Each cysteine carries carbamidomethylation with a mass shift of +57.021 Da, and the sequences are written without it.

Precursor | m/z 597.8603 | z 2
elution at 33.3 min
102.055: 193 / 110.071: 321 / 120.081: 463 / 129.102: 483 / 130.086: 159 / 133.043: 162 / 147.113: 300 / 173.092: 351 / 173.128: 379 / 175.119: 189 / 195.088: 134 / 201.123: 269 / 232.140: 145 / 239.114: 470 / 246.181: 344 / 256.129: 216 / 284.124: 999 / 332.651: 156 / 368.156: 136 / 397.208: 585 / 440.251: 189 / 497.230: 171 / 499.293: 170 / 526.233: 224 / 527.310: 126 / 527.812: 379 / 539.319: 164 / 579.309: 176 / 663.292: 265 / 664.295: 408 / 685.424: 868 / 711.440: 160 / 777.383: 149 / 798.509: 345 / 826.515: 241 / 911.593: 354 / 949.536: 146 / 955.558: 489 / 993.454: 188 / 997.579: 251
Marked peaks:
y1: 147.11
y2: 246.18
y6: 685.42
y7: 798.51
y8: 911.59
b2: 284.12
b3: 397.21
b8: 949.54
y1-H2O: 129.10
y1-NH3: 130.09
a2: 256.13
internal PVKD: 440.25
internal PVKDV: 539.32
imm. E: 102.06
Proposed peptide: [Delta:H(2)C(2)]-EQLLPVKDVK (90%)
Calculated monoisotopic mass: 1193.7020 Da
Precursor mass error: +3.4 ppm
Intensity explained: 45%
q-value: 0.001

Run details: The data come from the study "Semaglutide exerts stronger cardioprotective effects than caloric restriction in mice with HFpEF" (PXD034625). The origin of the sample is Mus musculus. Aged female mice were fed a high-fat diet with angiotensin II infusion to model HFpEF, then treated with semaglutide, vehicle or pair feeding, and compared with chow controls. Left ventricle and plasma proteomes were measured. Proteins from plasma digested with trypsin, peptides fractionated offline (Dionex Ultimate 3000), separated by Easy-nLC 1200 and measured on Orbitrap Exploris 480 or Q Exactive HF; DDA library runs, DIA for samples. Conditions of this sample: material: blood plasma. Protease for the digest: trypsin. Spectra were acquired by HCD fragmentation.